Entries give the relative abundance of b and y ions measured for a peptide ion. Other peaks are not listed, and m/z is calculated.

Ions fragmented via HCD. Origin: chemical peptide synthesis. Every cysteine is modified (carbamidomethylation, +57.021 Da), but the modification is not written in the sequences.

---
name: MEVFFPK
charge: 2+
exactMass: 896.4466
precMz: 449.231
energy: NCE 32
msms:
  147.11: 56  # y1
  244.17: 100  # y2
  261.09: 33  # b2
  360.16: 4  # b3
  391.23: 25  # y3
  538.30: 13  # y4
  637.37: 24  # y5
  766.41: 19  # y6

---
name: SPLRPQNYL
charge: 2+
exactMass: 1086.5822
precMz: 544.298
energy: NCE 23
msms:
  132.10: 11  # y1
  185.09: 6  # b2
  295.17: 20  # y2
  298.18: 4  # b3
  397.22: 25  # b7++
  409.21: 4  # y3
  454.28: 29  # b4
  478.75: 100  # b8++
  500.78: 12  # y8++
  634.32: 21  # y5
  679.39: 15  # b6
  790.42: 9  # y6
  793.43: 54  # b7
  903.50: 12  # y7
  956.49: 18  # b8

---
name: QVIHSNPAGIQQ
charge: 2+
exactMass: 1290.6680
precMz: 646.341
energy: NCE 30
msms:
  147.08: 100  # y1
  228.13: 5  # b2
  275.14: 58  # y2
  388.71: 12  # b7++
  424.22: 17  # b8++
  445.24: 10  # y4
  452.74: 28  # b9++
  478.28: 10  # b4
  509.28: 6  # b10++
  565.31: 13  # b5
  613.33: 15  # y6
  679.35: 48  # b6
  847.44: 39  # b8
  904.46: 95  # b9
  1017.55: 71  # b10
  1145.61: 25  # b11

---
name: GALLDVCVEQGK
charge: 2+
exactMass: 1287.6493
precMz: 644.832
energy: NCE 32
msms:
  129.07: 3  # b2
  147.11: 2  # y1
  204.13: 12  # y2
  242.15: 75  # b3
  332.19: 17  # y3
  355.23: 6  # b4
  461.24: 19  # y4
  470.26: 5  # b5
  560.30: 14  # y5
  569.33: 3  # b6
  580.80: 1  # y10++
  720.33: 47  # y6
  819.40: 35  # y7
  934.43: 100  # y8
  1047.51: 44  # y9
  1160.60: 4  # y10

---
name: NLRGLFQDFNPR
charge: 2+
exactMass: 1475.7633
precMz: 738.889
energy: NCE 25
msms:
  175.12: 3  # y1
  228.13: 3  # b2
  272.17: 14  # y2
  384.24: 11  # b3
  386.21: 2  # y3
  533.28: 100  # y4
  554.34: 1  # b5
  625.33: 5  # y10++
  648.31: 3  # y5
  681.87: 1  # y11++
  776.37: 4  # y6
  829.47: 2  # b7
  923.44: 5  # y7
  944.49: 75  # b8
  1091.56: 3  # b9
  1093.54: 13  # y9
  1205.61: 12  # b10
  1302.66: 2  # b11

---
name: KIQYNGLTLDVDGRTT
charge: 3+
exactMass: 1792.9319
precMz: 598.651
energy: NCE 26
msms:
  120.07: 22  # y1
  221.11: 3  # y2
  242.19: 3  # b2
  275.14: 1  # y5++
  324.67: 14  # y6++
  352.69: 3  # b6++
  370.24: 8  # b3
  377.21: 2  # y3
  409.23: 2  # b7++
  434.24: 14  # y4
  438.72: 5  # y8++
  459.76: 11  # b8++
  489.25: 4  # y9++
  533.31: 5  # b4
  549.26: 100  # y5
  573.81: 4  # b10++
  574.30: 6  # y11++
  647.35: 1  # b5
  648.33: 53  # y6
  680.86: 2  # b12++
  704.37: 9  # b6
  763.36: 67  # y7
  787.42: 2  # b14++
  817.46: 11  # b7
  837.94: 4  # b15++
  876.44: 15  # y8
  918.50: 13  # b8
  977.49: 6  # y9
  1031.59: 2  # b9
  1146.62: 8  # b10
  1147.60: 16  # y11

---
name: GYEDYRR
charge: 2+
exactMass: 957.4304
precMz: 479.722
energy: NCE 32
msms:
  175.12: 100  # y1
  221.09: 76  # b2
  305.16: 71  # y4++
  350.13: 8  # b3
  369.68: 29  # y5++
  451.21: 32  # y6++
  465.16: 8  # b4
  494.28: 18  # y3
  609.31: 13  # y4
  628.22: 3  # b5
  738.35: 13  # y5
  784.33: 32  # b6

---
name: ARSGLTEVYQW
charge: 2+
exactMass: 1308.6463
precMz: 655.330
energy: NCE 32
msms:
  205.10: 28  # y1
  228.15: 3  # b2
  333.16: 11  # y2
  358.19: 5  # b7++
  372.20: 1  # b4
  407.72: 5  # b8++
  485.28: 6  # b5
  496.22: 3  # y3
  586.33: 6  # b6
  715.37: 100  # b7
  814.44: 100  # b8
  977.51: 50  # b9
  1105.56: 37  # b10